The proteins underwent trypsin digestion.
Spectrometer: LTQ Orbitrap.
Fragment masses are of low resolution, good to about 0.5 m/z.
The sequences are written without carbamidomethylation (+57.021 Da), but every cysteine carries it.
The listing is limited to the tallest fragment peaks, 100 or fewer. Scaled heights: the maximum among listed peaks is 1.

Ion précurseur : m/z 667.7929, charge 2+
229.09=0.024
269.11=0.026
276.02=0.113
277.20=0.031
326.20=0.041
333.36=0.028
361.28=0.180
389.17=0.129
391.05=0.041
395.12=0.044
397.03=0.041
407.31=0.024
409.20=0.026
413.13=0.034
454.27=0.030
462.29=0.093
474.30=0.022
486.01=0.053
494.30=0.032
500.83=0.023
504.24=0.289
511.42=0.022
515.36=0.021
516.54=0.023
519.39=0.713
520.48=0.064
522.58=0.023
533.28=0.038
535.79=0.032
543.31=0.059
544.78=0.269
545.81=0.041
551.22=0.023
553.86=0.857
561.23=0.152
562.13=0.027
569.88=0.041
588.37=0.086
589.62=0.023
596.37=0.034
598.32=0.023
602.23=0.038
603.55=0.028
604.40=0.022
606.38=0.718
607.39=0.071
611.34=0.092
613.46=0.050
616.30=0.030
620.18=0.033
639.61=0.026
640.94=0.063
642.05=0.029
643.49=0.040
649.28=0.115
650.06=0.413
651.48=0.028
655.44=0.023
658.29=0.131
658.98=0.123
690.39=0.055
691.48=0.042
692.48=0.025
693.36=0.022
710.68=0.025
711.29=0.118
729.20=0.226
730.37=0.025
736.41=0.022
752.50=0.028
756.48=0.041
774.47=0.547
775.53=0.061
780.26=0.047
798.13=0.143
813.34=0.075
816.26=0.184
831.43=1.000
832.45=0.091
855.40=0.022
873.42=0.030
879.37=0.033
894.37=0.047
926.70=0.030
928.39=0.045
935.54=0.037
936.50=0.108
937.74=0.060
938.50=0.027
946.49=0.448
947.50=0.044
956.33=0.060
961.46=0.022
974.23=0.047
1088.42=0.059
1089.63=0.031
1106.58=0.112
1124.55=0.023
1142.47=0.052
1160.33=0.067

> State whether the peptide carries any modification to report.
No.

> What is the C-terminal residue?
R, that is, arginine.

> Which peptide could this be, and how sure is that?
1. LDCDGPASGTWR (confidence 99%)

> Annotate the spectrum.
229.09 -> b2, 361.28 -> y2, 389.17 -> b3, 462.29 -> y3, 504.24 -> b4, 519.39 -> y4, 520.48 -> y4 M+1, 533.28 -> a5, 543.31 -> b5-H2O, 544.78 -> y10-H2O²⁺, 553.86 -> y10²⁺, 561.23 -> b5, 562.13 -> b5 M+1, 588.37 -> y5-H2O, 606.38 -> y5, 607.39 -> y5 M+1, 611.34 -> y11²⁺, 658.29 -> b6, 658.98 -> p-H2O²⁺, 711.29 -> b7-H2O, 729.20 -> b7, 730.37 -> b7 M+1, 756.48 -> y7-H2O, 774.47 -> y7, 775.53 -> y7 M+1, 816.26 -> b8, 831.43 -> y8, 832.45 -> y8 M+1, 855.40 -> b9-H2O, 873.42 -> b9, 946.49 -> y9, 947.50 -> y9 M+1, 956.33 -> b10-H2O, 1106.58 -> y10, 1142.47 -> b11-H2O

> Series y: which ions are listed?
y2, y3, y4, y5, y7, y8, y9, y10 and y11.

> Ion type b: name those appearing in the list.
b2, b3, b4, b5, b6, b7, b8 and b9.